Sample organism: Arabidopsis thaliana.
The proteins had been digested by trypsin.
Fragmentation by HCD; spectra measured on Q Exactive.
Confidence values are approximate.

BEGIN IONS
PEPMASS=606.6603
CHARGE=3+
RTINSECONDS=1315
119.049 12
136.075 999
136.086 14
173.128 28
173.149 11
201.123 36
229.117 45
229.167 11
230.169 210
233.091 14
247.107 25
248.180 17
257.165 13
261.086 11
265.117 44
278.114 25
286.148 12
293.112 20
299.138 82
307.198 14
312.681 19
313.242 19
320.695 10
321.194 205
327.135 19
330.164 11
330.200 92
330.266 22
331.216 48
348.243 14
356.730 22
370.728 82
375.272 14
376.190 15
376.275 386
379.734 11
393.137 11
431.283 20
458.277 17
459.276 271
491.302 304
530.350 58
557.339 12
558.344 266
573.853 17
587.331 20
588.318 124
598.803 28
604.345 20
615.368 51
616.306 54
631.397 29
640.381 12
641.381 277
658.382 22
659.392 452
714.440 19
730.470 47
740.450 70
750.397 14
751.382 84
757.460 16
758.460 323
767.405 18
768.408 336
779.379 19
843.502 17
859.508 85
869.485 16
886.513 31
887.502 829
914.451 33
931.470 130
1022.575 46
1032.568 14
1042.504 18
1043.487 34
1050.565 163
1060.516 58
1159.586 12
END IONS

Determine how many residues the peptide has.
Residue count: 11.

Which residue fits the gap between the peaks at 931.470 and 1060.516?
A difference of 129.046 is observed; it matches glutamate (E), residue mass 129.043.

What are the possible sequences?
#1 [TMT6plex]-TQVTVEYYNDK[TMT6plex] 99%

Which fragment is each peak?
136.075 -> imm(Y), 887.502 -> b6, 659.392 -> b4, 376.275 -> y1, 768.408 -> y4, 758.460 -> b5, 491.302 -> y2, 641.381 -> b4-H2O, 459.276 -> b2, 558.344 -> b3, 230.169 -> tag ion, 1050.565 -> b7, 931.470 -> y5, 588.318 -> y3-NH3, 859.508 -> a6, 751.382 -> y4-NH3, 299.138 -> int YY-CO, 740.450 -> b5-H2O, 1060.516 -> y6, 530.350 -> a3, 331.216 -> b1, 730.470 -> a5, 1022.575 -> a7, 229.117 -> int VE, 265.117 -> int EY-CO, 201.123 -> int VT, 1043.487 -> y6-NH3, 914.451 -> y5-NH3, 631.397 -> a4, 173.128 -> int VT-CO, 278.114 -> int YN, 431.283 -> a2, 293.112 -> int EY, 587.331 -> y3-H2O, 327.135 -> int YY, 1042.504 -> y6-H2O, 869.485 -> b6-H2O, 376.190 -> y4-NH3++, 750.397 -> y4-H2O, 1159.586 -> y7, 330.164 -> int TVE, 393.137 -> int YND

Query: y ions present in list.
y1, y2, y4, y5, y6 and y7.

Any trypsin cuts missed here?
The peptide contains none.